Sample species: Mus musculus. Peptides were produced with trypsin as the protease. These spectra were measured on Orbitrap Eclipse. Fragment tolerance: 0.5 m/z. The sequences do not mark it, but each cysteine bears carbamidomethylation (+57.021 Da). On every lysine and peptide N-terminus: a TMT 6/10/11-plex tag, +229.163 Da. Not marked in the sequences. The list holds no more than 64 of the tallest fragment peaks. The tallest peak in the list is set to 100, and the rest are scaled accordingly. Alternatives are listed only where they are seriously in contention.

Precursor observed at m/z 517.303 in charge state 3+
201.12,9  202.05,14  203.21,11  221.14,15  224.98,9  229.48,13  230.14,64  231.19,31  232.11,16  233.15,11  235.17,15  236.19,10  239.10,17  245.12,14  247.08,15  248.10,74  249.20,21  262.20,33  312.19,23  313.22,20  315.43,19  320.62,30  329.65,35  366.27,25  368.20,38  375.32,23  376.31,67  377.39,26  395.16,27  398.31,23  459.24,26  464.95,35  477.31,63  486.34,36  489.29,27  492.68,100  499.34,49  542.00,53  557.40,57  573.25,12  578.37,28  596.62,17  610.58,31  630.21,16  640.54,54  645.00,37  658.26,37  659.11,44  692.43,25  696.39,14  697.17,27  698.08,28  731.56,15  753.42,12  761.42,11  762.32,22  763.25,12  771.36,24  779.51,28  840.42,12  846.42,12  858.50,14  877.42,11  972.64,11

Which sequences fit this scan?
GAQATLSNTTK (0.99)

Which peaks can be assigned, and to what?
329.65: b5²⁺; 376.31: y1; 477.31: y2; 486.34: b3; 557.40: b4; 578.37: y3; 658.26: b5; 692.43: y4; 779.51: y5; 858.50: b7; 972.64: b8

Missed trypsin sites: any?
Zero.

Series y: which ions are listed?
y1, y2, y3, y4 and y5.

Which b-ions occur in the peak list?
b3, b4, b5, b7 and b8.